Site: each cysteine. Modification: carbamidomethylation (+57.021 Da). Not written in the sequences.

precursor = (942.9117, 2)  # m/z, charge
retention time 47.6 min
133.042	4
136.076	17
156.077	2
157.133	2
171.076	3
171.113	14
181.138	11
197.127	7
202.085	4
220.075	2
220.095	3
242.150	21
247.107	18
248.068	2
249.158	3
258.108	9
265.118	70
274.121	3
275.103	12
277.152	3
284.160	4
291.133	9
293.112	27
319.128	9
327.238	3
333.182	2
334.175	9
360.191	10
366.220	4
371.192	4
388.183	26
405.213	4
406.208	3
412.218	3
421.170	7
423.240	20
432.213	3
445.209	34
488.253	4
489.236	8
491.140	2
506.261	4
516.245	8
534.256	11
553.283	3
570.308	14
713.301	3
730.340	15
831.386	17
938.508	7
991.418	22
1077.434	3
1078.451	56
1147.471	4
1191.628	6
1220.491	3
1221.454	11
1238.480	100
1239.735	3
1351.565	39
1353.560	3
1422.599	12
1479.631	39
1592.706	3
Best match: EYLGAICSCTCFGGQR[Label:13C(6)] (0.99)
Mods: a heavy SILAC label on R16; Elemental formula: C71[13C]6H119N23O26S3; Calculated mass: 1883.8060 Da; Share of listed intensity explained: 80%; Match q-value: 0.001; Protein: Fibronectin (FN1, P02751); Precursor neutral mass: 1883.809 Da
Marked peaks: 133.042 is immonium C(cam); 136.076 is immonium Y; 171.113 is LG internal; 181.138 is y1; 220.075 is CS-CO internal; 242.150 is LGA internal; 248.068 is CS internal; 265.118 is a2; 274.121 is IC internal; 275.103 is b2-H2O; 293.112 is b2; 334.175 is YLG internal; 366.220 is y3; 388.183 is b3-H2O; 405.213 is YLGA internal; 423.240 is y4; 445.209 is b4-H2O; 506.261 is a5; 516.245 is b5-H2O; 534.256 is b5; 553.283 is y5-NH3; 570.308 is y5; 730.340 is y6; 831.386 is y7; 991.418 is y8; 1078.451 is y9; 1221.454 is y10-NH3; 1238.480 is y10; 1351.565 is y11; 1422.599 is y12; 1479.631 is y13; 1592.706 is y14

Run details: The analysed material came from Homo sapiens. Sample details: material: skin, hip. The digesting enzyme was trypsin. MS/MS acquired on LTQ Orbitrap Velos.